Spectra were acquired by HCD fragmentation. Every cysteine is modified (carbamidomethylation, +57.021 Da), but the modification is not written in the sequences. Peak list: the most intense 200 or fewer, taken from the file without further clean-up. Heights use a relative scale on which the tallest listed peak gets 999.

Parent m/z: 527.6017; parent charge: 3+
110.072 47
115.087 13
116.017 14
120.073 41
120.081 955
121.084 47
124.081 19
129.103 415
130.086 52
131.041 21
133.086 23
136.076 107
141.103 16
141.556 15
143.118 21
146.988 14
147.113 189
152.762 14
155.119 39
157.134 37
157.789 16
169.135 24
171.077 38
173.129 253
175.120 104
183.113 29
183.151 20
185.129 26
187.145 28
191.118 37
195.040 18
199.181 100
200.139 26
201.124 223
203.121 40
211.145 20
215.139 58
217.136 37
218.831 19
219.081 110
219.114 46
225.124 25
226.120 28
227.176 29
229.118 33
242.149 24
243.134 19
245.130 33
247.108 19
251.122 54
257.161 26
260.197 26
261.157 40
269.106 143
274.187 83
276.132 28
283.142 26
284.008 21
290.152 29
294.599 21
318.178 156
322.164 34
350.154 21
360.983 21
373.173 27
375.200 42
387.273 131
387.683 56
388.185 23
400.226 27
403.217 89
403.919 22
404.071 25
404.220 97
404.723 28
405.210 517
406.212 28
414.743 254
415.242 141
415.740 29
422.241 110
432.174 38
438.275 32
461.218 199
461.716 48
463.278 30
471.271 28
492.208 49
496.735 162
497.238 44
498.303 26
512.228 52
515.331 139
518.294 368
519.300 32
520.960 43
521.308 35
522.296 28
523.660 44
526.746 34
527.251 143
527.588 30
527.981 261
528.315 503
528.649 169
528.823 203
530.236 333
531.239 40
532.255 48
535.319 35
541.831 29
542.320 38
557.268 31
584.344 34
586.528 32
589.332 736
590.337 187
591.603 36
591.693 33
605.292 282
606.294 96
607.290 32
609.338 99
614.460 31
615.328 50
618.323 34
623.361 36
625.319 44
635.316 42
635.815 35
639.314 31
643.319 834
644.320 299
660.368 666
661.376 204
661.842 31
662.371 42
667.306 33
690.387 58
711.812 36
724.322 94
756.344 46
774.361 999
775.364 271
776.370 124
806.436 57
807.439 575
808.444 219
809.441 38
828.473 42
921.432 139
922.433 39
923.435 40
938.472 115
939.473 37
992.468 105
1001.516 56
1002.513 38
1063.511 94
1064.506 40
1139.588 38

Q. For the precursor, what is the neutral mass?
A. By the relation M = (m/z − 1.00728) × 3, M is 1579.783 Da.

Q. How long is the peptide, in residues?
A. The peptide is 15 residues long.

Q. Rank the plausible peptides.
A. HGYTALMFAALSGNK
Posterior probability: 0.99

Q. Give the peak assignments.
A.
110.072,imm. H
120.081,imm. F
121.084,imm. F M+1
129.103,y1-18
130.086,y1-17
136.076,imm. Y
147.113,y1
157.134,AL-28 internal
173.129,LS-28 internal
183.113,LS-18 internal
185.129,AL internal
191.118,FA-28 internal
201.124,LS internal
219.114,FA internal
261.157,y2
290.152,FAA internal
318.178,y3
322.164,b6^2
350.154,MFA internal
387.683,b7^2
388.185,b7^2 M+1
404.220,y8^2
404.723,y8^2 M+1
405.210,y4
406.212,y4 M+1
461.218,b8^2
461.716,b8^2 M+1
496.735,b9^2
497.238,b9^2 M+1
512.228,b5-18
518.294,y5
519.300,y5 M+1
530.236,b5
531.239,b5 M+1
532.255,b10^2
589.332,y6
590.337,y6 M+1
615.328,a6
643.319,b6
644.320,b6 M+1
660.368,y7
661.376,y7 M+1
756.344,b7-18
774.361,b7
775.364,b7 M+1
776.370,b7 M+2
807.439,y8
808.444,y8 M+1
809.441,y8 M+2
921.432,b8
922.433,b8 M+1
923.435,b8 M+2
938.472,y9
939.473,y9 M+1
992.468,b9
1063.511,b10
1064.506,b10 M+1

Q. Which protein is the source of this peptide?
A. Ankyrin repeat and MYND domain-containing protein 2 (ANKMY2, Q8IV38), residues 79 to 93.